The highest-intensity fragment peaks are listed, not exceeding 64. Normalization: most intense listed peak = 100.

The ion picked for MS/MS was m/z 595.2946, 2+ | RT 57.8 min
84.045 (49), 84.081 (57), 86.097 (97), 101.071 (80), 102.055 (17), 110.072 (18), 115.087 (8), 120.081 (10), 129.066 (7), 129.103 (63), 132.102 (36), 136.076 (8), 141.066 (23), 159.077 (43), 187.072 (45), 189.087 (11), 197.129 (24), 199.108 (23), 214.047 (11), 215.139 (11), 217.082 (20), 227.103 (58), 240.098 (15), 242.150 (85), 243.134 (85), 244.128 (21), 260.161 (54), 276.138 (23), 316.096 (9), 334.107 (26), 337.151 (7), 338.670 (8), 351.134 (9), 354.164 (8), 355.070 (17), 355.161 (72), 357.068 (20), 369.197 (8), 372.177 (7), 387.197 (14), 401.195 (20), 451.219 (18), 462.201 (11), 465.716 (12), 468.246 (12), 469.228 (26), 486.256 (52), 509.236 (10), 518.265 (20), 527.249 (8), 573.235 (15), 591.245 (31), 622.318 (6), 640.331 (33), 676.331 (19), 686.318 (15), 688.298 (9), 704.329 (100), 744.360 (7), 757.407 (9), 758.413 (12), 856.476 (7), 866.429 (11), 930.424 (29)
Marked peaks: y1 +L at 132.102; y2 +Q at 260.161; y4 +PE at 486.256; y7 +KEL at 856.476; b2 +GE at 187.072; b3 +M[Oxidation] at 334.107; b4 +K at 462.201; b5 +E at 591.245; b6 +L at 704.329; b7^2 +P at 401.195; b8 +E at 930.424; b8^2 at 465.716; y2-18 at 242.150; y2-17 at 243.134; y3-17 at 372.177; y4-18 at 468.246; y4-17 at 469.228; b3-18 at 316.096; b5-64 at 527.249; b5-18 at 573.235; b6-64 at 640.331; b6-18 at 686.318; b8-64 at 866.429; a2 at 159.077; a6 at 676.331; internal PE-28 at 199.108; internal PE at 227.103; internal M[Oxidation]K at 276.138; internal PEQ-18 at 337.151; internal PEQ at 355.161; internal M[Oxidation]KEL at 518.265; E-18 immonium at 84.045; K-17 immonium at 84.081; L/I immonium at 86.097; Q immonium at 101.071; E immonium at 102.055
Proposed peptide: GEM[Oxidation]KELPEQL
Assignment confidence: 99%
Calculated mass: 1188.5696 Da; Mass error: +4.2 ppm; Share of listed intensity explained: 76%; Backbone bonds with an ion: 8 of 9; Precursor neutral mass: 1188.575 Da; Order not fixed by the main ion series: G1-E2

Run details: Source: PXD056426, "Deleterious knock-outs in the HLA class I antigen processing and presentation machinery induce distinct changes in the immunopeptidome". The sample originates from Homo sapiens. Sample details: strain: HAP1; material: cultured cells; extract: HLA class I immunopeptides (W6/32 immunoprecipitation). Was there a digestion step? No, the peptides were measured without protease treatment. Instrument: Q Exactive HF; fragmentation: HCD.